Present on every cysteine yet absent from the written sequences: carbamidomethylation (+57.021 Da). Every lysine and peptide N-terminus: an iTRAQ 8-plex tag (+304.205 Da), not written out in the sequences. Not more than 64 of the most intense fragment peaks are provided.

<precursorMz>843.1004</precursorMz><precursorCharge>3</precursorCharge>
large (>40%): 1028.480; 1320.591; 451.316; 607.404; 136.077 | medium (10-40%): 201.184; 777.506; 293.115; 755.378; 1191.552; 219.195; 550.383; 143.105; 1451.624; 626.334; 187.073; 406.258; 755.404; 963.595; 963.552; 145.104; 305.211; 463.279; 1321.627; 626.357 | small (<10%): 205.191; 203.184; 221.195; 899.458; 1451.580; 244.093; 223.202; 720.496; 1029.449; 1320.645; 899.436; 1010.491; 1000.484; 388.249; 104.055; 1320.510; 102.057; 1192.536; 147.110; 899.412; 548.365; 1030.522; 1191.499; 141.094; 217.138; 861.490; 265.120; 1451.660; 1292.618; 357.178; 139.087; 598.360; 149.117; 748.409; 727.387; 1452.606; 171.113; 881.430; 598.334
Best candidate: TGYESGEYEMLGEGLGVK, very high, 99%
PTMs: only the fixed ones
Chemical formula: C97[13C]14H175N25[15N]2O37S
Error: +0.8 ppm
Bonds covered: 14 of 17
Protein: Dynactin subunit 2 (DCTN2, A0ABI7YXV2)
Residues: 81-98
Species: Felis catus
Precursor neutral mass: 2526.279 Da
Stretches of unproven order: S5-G6, L11-E13
Peaks accounted for:
104.055	imm(M)
136.077	imm(Y)
171.113	internal-LG
244.093	internal-GEG
305.211	tag ion
406.258	b1
451.316	y1
463.279	b2
550.383	y2
607.404	y3
626.334	b3
720.496	y4
727.387	a4
755.378	b4
777.506	y5
881.430	b6-18
899.436	b6
1000.484	a7
1028.480	b7
1191.552	b8
1320.591	b9
1451.624	b10

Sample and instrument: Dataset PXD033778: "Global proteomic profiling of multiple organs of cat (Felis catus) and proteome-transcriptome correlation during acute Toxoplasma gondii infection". Taxonomy: Felis catus. Proteins were digested with trypsin. Acquired on TripleTOF 5600.